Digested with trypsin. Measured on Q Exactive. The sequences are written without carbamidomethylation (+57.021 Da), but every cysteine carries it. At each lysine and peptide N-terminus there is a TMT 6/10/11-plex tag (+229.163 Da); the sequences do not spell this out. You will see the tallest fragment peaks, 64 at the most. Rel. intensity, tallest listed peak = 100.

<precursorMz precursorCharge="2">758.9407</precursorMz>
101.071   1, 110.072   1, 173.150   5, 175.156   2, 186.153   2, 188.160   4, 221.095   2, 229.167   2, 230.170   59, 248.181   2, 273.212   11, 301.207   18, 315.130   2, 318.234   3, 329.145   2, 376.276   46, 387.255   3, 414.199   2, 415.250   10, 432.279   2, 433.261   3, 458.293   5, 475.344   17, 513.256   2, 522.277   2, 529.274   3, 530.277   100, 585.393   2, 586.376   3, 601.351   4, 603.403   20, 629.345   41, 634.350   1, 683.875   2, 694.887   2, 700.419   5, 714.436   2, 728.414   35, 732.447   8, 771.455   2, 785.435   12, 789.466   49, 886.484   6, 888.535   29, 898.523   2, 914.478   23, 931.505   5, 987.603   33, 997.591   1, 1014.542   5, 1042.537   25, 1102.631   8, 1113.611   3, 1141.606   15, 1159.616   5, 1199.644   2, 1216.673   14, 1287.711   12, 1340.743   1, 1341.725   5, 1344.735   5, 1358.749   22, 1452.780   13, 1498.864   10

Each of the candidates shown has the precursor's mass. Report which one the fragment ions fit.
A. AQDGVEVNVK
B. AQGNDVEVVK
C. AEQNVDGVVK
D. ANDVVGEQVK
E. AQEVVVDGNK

Final answer: D, ANDVVGEQVK. b and y ion matches: 6 for A, 6 for B, 6 for C, 18 for D and 4 for E.

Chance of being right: 99%
Fragment ions:
immonium Q	101.07
tag ion	230.17
a(1)	273.21
b(1)	301.21
int GEQ	315.13
int NDV	329.15
y(1)	376.28
a(2)	387.26
int VGEQ	414.20
b(2)	415.25
y(2)	475.34
b(3)-NH3	513.26
b(3)	530.28
y(3)-H2O	585.39
y(3)-NH3	586.38
a(4)	601.35
y(3)	603.40
b(4)	629.35
a(5)	700.42
y(4)-H2O	714.44
b(5)	728.41
y(4)	732.45
y(5)-H2O	771.46
b(6)	785.44
y(5)	789.47
a(7)	886.48
y(6)	888.54
b(7)	914.48
y(7)	987.60
a(8)	1014.54
b(8)	1042.54
y(8)	1102.63
a(9)	1113.61
b(9)	1141.61
y(9)-NH3	1199.64
y(9)	1216.67